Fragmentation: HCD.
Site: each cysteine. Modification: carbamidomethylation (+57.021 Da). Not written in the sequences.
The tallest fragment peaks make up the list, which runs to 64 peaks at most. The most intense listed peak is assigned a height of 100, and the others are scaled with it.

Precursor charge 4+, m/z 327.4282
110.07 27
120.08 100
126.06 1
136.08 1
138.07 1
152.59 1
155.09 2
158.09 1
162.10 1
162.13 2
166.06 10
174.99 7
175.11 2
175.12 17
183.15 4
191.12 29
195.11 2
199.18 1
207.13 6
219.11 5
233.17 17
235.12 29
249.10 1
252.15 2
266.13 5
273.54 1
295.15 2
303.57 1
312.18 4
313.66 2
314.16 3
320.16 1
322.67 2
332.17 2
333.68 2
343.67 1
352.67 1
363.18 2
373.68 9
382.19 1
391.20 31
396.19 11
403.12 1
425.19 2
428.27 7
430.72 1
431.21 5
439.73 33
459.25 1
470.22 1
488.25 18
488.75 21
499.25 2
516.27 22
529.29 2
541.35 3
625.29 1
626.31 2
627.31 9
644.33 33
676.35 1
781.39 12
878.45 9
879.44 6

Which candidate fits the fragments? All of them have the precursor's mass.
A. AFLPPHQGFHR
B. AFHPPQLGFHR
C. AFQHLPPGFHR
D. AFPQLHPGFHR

AFLPPHQGFHR, choice A. Matched b and y ions by option: 12 for A, 5 for B, 5 for C and 5 for D.

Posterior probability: 0.99
Identified fragments: {"y1 +R": 175.12, "y2 +H": 312.18, "y3 +F": 459.25, "y4 +G": 516.27, "y5 +Q": 644.33, "y5^2": 322.67, "y6 +H": 781.39, "y6^2": 391.20, "y7 +P": 878.45, "y7^2": 439.73, "y8^2 +P": 488.25, "b2 +AF": 219.11, "y1-NH3": 158.09, "y2-NH3": 295.15, "y4-NH3": 499.25, "y5-NH3": 627.31, "y5-NH3^2": 314.16, "y7-NH3^2": 431.21, "a2": 191.12, "internal PP": 195.11, "internal PH-CO": 207.13, "internal PH": 235.12, "internal HQ": 266.13, "internal PPH": 332.17, "internal PHQ": 363.18, "immonium H": 110.07, "immonium F": 120.08, "y8^2 isotope": 488.75}